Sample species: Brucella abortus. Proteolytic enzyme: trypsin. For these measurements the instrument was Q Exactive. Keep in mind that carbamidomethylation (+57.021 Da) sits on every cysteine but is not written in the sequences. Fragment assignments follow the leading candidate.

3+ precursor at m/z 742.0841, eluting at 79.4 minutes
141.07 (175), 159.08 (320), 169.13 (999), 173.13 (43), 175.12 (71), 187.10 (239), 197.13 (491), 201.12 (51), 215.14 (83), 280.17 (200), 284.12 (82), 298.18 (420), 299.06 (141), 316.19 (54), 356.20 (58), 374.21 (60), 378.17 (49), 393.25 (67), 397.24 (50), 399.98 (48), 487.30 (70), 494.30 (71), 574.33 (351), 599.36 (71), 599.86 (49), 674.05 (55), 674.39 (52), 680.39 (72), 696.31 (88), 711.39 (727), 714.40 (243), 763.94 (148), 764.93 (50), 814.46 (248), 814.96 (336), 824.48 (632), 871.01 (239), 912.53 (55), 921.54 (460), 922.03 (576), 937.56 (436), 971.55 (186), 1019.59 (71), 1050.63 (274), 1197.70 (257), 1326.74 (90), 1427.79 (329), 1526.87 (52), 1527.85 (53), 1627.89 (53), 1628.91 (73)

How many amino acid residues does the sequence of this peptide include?
Its length is 20 residues.

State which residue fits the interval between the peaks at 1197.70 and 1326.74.
For a gap of 129.04, the match is glutamate (E), with residue mass 129.04.

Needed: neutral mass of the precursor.
The neutral mass is 2223.230 Da, from (m/z − 1.00728) × 3.

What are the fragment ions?
mz,ion
159.08,a2+
169.13,int. PV-CO
173.13,int. VT-CO
175.12,y1+
197.13,int. PV
201.12,int. VT
215.14,int. TL
280.17,int. PVT-H2O
284.12,b3+
298.18,int. PVT
316.19,int. TLT
356.20,y6++
374.21,y3+
378.17,int. TEF
487.30,y4+
574.33,y5+
599.36,y10++
711.39,y6+
714.40,y12++
763.94,y13++
814.46,y14++
814.96,y14++ isotope
824.48,y7+
871.01,y15++
912.53,y16-H2O++
921.54,y16++
937.56,y8+
1019.59,y18++
1050.63,y9+
1197.70,y10+
1326.74,y11+
1427.79,y12+
1526.87,y13+
1627.89,y14+
1628.91,y14+ isotope

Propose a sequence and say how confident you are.
- GEPVTLTVTEFLILHSLAQR, 99%

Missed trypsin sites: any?
Zero missed sites.